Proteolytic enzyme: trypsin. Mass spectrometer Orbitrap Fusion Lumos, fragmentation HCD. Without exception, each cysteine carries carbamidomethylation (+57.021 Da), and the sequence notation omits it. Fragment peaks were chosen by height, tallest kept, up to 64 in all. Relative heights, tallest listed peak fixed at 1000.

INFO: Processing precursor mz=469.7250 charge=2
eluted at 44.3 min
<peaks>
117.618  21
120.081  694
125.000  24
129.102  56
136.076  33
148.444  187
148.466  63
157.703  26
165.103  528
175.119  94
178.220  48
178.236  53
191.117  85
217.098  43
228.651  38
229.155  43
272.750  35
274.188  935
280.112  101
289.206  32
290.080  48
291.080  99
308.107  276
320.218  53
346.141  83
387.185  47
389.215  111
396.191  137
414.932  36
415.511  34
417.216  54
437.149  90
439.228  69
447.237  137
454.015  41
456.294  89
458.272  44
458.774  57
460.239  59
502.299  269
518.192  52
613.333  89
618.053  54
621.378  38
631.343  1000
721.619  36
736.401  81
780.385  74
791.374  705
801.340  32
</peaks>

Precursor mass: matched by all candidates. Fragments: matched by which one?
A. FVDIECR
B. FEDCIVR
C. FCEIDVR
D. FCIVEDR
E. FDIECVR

C, i.e. FCEIDVR. b and y ions matched in the spectrum: 3 for A, 4 for B, 9 for C, 5 for D and 4 for E.

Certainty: 0.99
Peak annotations: 120.081 = imm. F; 175.119 = y1; 274.188 = y2; 280.112 = a2; 290.080 = int CE; 308.107 = b2; 387.185 = y6-H2O²⁺; 389.215 = y3; 396.191 = y6²⁺; 437.149 = b3; 502.299 = y4; 518.192 = int CEID; 613.333 = y5-H2O; 631.343 = y5; 791.374 = y6